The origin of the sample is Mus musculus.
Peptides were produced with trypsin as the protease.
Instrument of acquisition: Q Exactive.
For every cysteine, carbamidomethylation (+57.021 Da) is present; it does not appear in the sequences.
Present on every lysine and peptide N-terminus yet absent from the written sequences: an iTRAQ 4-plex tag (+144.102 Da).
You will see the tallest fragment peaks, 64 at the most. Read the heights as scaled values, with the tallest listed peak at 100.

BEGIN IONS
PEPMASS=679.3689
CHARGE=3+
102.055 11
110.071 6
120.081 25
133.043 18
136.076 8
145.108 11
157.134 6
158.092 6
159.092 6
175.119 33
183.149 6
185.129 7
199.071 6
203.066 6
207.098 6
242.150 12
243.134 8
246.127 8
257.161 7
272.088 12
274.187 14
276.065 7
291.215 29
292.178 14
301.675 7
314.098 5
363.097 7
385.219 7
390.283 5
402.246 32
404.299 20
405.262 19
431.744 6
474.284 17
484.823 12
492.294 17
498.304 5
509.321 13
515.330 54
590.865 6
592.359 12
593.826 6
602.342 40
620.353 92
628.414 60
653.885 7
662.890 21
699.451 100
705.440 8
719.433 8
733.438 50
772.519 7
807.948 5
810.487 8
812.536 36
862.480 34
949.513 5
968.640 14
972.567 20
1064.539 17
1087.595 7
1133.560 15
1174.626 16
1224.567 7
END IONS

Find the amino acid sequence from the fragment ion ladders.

With a charge of 3+, the precursor at m/z 679.3689 amounts to 2035.085 Da as a neutral molecule.

y ladder, starting at 19.018 for water plus a proton, read from the C-terminus:
y1 175.119: +156.101 = R
y2 274.187: +99.068 = V
y3 402.246: +128.059 = Q
y4 515.330: +113.084 = L/I
y5 628.414: +113.084 = L/I
y6 699.451: +71.037 = A
y7 812.536: +113.085 = L/I
y8 972.567: +160.031 = C(+57.02)
y9 1087.595: +115.028 = D
y10 1174.626: +87.031 = S
Remaining mass between the last y ion and MH+: 861.47 = residues left unassigned

b ladder from the N-terminus, baseline proton = 1.007:
b1 292.178: +291.171 = F with the terminal +144.10
b2 405.262: +113.084 = L/I
b3 492.294: +87.032 = S
b4 620.353: +128.059 = Q
b5 733.438: +113.085 = L/I
b6 862.480: +129.042 = E
b7 949.513: +87.033 = S
b8 1064.539: +115.026 = D
b9 1224.567: +160.028 = C(+57.02)

With a calculated mass of 2035.089 Da, FLSQIESDCLALLQVR is the matched peptide. Note that the steps do not separate L from I.

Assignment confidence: 99%
Interpreted peaks: imm E 102.055, imm F 120.081, imm C(cam) 133.043, whole tag 145.108, internal-LA-CO 157.134, y1-NH3+ 158.092, y1+ 175.119, internal-LA 185.129, internal-SD 203.066, internal-QI 242.150, internal-IE 243.134, y2-NH3+ 257.161, y2+ 274.187, internal-DC 276.065, b1+ 292.178, internal-SDC 363.097, y3-NH3+ 385.219, y3+ 402.246, b2+ 405.262, b3-H2O+ 474.284, b3+ 492.294, y4-NH3+ 498.304, y4+ 515.330, a4+ 592.359, b4-H2O+ 602.342, b4+ 620.353, y5+ 628.414, y6+ 699.451, a5+ 705.440, b5+ 733.438, y7+ 812.536, b6+ 862.480, b7+ 949.513, y8+ 972.567, b8+ 1064.539, y9+ 1087.595, y10+ 1174.626, b9+ 1224.567